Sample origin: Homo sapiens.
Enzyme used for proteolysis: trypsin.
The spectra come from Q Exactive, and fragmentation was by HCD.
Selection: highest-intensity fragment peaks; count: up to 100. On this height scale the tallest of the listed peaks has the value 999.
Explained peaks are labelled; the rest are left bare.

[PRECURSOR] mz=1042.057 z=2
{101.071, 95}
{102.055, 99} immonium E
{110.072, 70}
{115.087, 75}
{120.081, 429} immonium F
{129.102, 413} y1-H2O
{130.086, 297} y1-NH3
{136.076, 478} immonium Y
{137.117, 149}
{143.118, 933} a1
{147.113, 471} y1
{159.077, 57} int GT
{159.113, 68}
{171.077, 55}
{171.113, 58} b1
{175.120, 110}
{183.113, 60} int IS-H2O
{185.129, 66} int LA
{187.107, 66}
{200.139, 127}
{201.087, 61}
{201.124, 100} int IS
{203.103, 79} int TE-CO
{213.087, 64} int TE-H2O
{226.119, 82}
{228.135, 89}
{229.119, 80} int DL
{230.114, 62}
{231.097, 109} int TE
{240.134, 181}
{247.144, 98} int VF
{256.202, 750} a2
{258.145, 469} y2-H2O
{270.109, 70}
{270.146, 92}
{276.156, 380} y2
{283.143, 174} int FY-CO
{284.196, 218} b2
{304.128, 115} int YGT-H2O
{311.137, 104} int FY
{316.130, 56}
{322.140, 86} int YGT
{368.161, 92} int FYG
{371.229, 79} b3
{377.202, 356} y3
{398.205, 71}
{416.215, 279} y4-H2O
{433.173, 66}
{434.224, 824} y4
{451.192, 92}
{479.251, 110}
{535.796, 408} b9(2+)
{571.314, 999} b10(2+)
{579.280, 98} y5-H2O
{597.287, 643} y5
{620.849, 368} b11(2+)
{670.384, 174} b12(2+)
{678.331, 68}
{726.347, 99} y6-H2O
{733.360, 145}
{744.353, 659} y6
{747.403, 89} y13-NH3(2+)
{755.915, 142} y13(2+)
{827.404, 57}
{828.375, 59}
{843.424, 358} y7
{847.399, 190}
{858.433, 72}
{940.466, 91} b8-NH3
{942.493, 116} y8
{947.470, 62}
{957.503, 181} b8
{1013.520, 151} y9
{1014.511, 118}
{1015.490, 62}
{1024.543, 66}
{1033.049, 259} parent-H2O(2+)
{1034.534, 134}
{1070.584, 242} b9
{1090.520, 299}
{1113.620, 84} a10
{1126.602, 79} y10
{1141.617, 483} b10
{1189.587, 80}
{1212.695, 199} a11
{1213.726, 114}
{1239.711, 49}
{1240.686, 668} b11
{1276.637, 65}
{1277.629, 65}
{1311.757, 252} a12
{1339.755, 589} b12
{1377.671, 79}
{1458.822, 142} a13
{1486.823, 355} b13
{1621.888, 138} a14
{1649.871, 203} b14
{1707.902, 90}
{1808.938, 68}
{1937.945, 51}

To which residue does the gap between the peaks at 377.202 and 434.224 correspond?
Observed 57.022, residue mass 57.021, matched to glycine (G).

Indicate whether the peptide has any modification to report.
Yes. Mods: carbamidomethylation on the N-terminus.

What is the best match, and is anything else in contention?
[Carbamidomethyl]-IISSDRDLLAVVFYGTEK
Chance of being right: 85%
Other contenders: anything else, probability 15%